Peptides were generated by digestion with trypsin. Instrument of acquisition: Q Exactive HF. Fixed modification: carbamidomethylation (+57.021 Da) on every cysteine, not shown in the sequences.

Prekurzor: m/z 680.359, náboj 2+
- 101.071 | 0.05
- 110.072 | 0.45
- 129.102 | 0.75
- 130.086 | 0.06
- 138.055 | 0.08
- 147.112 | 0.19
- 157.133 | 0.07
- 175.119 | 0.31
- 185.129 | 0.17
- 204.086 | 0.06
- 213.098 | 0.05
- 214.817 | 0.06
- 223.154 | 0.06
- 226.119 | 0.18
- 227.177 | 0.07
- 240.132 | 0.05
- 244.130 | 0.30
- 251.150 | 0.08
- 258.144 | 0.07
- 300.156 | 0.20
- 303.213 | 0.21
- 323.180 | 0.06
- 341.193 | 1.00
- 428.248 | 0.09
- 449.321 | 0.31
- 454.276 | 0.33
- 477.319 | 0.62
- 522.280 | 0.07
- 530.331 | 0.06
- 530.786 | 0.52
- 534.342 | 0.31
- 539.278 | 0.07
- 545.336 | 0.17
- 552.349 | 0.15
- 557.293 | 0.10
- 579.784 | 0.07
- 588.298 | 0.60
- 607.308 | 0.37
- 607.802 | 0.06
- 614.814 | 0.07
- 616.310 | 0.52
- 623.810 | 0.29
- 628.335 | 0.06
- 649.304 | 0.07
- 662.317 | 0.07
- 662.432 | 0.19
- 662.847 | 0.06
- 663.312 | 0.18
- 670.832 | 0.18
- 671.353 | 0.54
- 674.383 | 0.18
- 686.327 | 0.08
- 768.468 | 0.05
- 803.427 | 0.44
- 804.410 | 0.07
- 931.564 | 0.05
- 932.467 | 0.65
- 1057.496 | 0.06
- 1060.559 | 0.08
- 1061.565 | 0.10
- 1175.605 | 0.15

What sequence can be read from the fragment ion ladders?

Taking the precursor at m/z 680.359 with its charge of 2+, we get a neutral mass of 1358.703 Da.

Starting from water plus a proton (19.018), the y series reads from the C-terminus:
y1 147.112: +128.094 = K
y2 303.213: +156.101 = R
y4 545.336: +242.123 = a gap that may be E + L/I, or K + N (this step gives no order)
y5 674.383: +129.047 = E
y6 803.427: +129.044 = E
y7 932.467: +129.040 = E
y8 1060.559: +128.092 = K
y9 1175.605: +115.046 = D
MH+ minus the last y ion: 184.11 = a gap that may be A + L/I (this step gives no order)

The b series is read from the N-terminus and starts from a proton (1.007):
b2 185.129: +184.122 = a gap that may be A + L/I (this step gives no order)
b3 300.156: +115.027 = D
b4 428.248: +128.092 = K
b5 557.293: +129.045 = E
b6 686.327: +129.034 = E
b? 1057.496: +371.169 = an unassigned stretch
Subtracting water and the last b ion from MH+: 284.20 = a gap that may be K + R (this step gives no order)

These singly charged ions give only part of the sequence: [184.122]DKEEE[242.123]RK.

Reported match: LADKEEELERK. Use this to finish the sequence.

Gap 184.122 -> LA (184.121)
Gap 242.123 -> LE (242.127)
Whole peptide: calculated 1358.704 Da, measured 1358.703.

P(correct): 99%
Annotation: y1-H2O at 129.102 | y1-NH3 at 130.086 | y1 at 147.112 | a2 at 157.133 | b2 at 185.129 | KE-H2O internal at 240.132 | DK internal at 244.130 | KE internal at 258.144 | b3 at 300.156 | y2 at 303.213 | b4 at 428.248 | y8-NH3^2 at 522.280 | y8^2 at 530.786 | b5-H2O at 539.278 | y4 at 545.336 | b5 at 557.293 | y9-NH3^2 at 579.784 | y9^2 at 588.298 | b10^2 at 607.308 | y10-H2O^2 at 614.814 | y10^2 at 623.810 | p-H2O^2 at 671.353 | y5 at 674.383 | b6 at 686.327 | y6 at 803.427 | y7 at 932.467 | b9 at 1057.496 | y8 at 1060.559 | y8 13C at 1061.565 | y9 at 1175.605